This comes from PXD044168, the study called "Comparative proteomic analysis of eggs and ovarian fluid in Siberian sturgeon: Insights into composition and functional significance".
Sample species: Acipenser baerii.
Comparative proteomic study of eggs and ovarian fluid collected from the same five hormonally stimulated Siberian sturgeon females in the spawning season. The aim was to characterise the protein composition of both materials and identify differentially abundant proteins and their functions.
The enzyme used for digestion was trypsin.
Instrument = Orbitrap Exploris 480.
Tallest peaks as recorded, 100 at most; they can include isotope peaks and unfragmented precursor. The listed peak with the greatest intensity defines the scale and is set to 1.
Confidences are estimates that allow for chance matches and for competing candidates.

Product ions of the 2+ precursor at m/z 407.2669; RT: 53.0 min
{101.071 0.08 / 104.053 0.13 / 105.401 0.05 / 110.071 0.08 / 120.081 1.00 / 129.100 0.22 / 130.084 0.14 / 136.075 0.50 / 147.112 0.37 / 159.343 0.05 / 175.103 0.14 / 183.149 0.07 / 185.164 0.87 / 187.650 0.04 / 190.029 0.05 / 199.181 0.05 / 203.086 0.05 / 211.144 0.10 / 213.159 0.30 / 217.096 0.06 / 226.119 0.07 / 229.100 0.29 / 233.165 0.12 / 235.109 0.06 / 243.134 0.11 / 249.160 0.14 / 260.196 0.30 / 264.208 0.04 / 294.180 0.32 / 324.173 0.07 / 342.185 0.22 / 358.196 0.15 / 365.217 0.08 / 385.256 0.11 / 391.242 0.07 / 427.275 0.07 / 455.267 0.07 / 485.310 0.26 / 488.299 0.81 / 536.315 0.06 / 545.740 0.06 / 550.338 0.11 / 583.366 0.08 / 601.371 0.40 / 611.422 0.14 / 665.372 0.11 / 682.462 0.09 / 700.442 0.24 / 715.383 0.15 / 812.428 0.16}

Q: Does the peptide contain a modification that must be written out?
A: None.

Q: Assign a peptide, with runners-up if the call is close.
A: IVLPMIK (confidence 99%)

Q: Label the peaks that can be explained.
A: 104.05: imm. M, 129.10: y1-H2O, 130.08: y1-NH3, 147.11: y1, 185.16: a2, 213.16: b2, 260.20: y2, 342.19: internal LPM, 455.27: internal LPMI, 601.37: y5, 700.44: y6